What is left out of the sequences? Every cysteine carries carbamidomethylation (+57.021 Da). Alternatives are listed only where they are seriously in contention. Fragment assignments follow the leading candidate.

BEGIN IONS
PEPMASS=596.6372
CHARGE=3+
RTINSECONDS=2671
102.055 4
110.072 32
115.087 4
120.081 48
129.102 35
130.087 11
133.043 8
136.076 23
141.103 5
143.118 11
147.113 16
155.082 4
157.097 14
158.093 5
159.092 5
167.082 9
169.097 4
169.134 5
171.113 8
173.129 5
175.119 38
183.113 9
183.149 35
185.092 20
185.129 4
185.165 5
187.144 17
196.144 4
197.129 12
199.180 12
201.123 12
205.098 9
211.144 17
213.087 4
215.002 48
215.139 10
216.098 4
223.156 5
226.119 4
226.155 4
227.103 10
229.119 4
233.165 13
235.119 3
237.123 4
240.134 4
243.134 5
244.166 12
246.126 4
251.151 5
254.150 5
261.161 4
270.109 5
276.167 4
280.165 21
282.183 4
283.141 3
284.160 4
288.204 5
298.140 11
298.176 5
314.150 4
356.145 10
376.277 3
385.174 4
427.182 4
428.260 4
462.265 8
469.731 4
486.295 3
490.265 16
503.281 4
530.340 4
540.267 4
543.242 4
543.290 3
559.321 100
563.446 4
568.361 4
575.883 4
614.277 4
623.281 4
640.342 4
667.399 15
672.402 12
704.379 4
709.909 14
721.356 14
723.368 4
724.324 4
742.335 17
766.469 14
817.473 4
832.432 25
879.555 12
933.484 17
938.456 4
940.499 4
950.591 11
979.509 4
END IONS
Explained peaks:
175.119: y1
276.167: y2
462.265: y4
559.321: y5
280.165: y5^2
672.402: y6
832.432: y7
933.484: y8
185.092: b2
385.174: b4
543.242: b6
614.277: b7
742.335: b9
158.093: y1-NH3
543.290: y10-H2O^2
167.082: b2-H2O
724.324: b9-H2O
938.456: b11-H2O
157.097: a2
284.160: PSV internal
298.140: PAE internal
298.176: LPS internal
102.055: imm E
133.043: imm C(cam)
Call: SPAESAAAGLTCLPSVTR (prob. 0.99)
Error: +0.8 ppm
Bonds covered: 12 of 17
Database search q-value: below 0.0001
Source protein: Vesicle transport protein SFT2C (SFT2D3, Q587I9)
Position in protein: 56-73
Species: Homo sapiens
Measured neutral mass: 1786.890 Da

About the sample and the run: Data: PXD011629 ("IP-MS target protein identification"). Sample details: material: SDS-PAGE gel band of immunoprecipitate; treatment: immunoprecipitation with monoclonal antibody; extract: antibody pull-down, in-gel digest. For digestion, trypsin was used. Tandem mass spectra were obtained by HCD.